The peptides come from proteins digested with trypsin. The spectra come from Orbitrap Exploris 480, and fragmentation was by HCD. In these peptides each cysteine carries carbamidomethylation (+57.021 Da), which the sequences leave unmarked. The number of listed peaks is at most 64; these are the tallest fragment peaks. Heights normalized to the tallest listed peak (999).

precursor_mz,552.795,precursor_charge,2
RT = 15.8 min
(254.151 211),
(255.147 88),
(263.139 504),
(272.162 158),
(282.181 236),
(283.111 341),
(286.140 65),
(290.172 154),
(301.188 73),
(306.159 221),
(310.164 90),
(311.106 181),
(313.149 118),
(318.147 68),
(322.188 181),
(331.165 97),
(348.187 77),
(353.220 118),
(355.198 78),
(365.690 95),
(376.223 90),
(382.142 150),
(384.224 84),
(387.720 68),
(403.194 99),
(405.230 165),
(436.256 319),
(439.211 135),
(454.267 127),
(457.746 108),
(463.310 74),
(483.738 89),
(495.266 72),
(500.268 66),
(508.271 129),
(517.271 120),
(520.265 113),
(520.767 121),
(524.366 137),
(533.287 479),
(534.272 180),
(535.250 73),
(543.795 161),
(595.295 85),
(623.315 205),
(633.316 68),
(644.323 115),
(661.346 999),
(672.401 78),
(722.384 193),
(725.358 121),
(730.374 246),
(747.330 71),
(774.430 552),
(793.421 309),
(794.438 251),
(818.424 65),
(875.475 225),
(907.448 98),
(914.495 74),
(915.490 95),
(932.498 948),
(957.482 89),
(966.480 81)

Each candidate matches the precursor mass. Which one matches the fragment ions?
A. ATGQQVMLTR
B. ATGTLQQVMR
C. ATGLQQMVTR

B
Matched fragment ions of the b and y series: 3 for A, 10 for B and 3 for C.

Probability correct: 99%
Annotated peaks:
y5 661.346
y8 932.498
y6 774.430
y4 533.287
y7 875.475
y2 306.159
GTL-H2O internal 254.151
y3 405.230
precursor-H2O++ 543.795
GTL internal 272.162
y9-H2O++ 508.271
y9++ 517.271
b4-H2O 313.149
y5-NH3 644.323
y8-H2O++ 457.746
b4 331.165
y8-H2O 914.495
y6++ 387.720